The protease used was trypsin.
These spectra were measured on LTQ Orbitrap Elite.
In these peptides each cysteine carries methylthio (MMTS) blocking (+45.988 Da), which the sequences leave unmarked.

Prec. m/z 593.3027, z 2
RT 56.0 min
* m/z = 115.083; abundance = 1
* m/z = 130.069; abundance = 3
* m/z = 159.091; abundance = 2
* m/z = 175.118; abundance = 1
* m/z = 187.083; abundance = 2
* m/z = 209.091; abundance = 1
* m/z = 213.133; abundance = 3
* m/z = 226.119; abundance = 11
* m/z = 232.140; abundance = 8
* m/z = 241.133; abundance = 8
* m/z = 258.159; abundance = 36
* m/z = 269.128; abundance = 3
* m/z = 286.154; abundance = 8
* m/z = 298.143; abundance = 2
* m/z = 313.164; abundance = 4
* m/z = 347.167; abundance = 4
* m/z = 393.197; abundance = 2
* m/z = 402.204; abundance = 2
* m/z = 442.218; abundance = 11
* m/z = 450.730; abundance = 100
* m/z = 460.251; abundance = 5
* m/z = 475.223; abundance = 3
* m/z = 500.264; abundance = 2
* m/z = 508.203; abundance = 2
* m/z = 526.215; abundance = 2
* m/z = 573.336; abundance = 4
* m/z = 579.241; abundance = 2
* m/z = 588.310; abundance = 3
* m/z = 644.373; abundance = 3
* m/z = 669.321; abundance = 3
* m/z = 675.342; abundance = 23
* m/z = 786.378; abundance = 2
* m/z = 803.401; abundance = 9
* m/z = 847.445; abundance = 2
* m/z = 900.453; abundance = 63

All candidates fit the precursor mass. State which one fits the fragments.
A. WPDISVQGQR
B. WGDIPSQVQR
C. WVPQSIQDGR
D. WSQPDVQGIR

Choice C (WVPQSIQDGR). The number of matched b and y ions is 2 for A, 2 for B, 12 for C and 2 for D.

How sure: 0.99
Interpreted peaks: 159.091 = W immonium; 175.118 = y1; 226.119 = internal PQ; 232.140 = y2; 258.159 = a2; 286.154 = b2; 347.167 = y3; 393.197 = y7-H2O++; 402.204 = y7++; 442.218 = y8-NH3++; 450.730 = y8++; 475.223 = y4; 500.264 = y9++; 588.310 = y5; 669.321 = internal PQSIQD; 675.342 = y6; 786.378 = y7-NH3; 803.401 = y7; 900.453 = y8